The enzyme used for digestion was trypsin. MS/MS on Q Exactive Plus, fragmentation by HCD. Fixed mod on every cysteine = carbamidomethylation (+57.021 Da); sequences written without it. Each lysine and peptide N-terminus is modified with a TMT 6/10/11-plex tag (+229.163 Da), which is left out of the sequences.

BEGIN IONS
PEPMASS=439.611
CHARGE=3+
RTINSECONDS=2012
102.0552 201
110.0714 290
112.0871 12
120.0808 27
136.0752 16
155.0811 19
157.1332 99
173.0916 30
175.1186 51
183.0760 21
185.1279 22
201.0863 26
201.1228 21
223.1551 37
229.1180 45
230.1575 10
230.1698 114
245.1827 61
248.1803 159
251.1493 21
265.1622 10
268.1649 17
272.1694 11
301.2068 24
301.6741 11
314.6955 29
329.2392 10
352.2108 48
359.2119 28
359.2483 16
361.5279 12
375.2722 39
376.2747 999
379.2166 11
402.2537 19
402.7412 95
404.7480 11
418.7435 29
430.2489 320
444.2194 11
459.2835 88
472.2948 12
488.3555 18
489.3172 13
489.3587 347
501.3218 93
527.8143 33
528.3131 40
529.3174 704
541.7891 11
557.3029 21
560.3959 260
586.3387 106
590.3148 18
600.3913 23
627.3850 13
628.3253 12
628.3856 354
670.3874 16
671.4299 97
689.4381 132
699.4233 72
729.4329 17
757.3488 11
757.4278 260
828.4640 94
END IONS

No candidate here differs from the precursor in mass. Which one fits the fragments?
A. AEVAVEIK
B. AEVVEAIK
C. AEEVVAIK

AEVVEAIK, candidate B. Match counts for b and y ions: 8 for A, 11 for B and 8 for C.

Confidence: very high
Fragment assignments: 102.06 immonium E | 157.13 int(AI-CO) | 173.09 int(EA-CO) | 183.08 int(EA-H2O) | 185.13 int(AI) | 201.09 int(EA) | 201.12 int(EV-CO) | 229.12 int(EV) | 230.17 whole tag | 245.18 y2^2 | 301.21 b1 | 359.25 y1-NH3 | 376.27 y1 | 402.25 a2 | 430.25 b2 | 489.36 y2 | 501.32 a3 | 529.32 b3 | 560.40 y3 | 600.39 a4 | 628.39 b4 | 671.43 y4-H2O | 689.44 y4 | 729.43 a5 | 757.43 b5 | 828.46 b6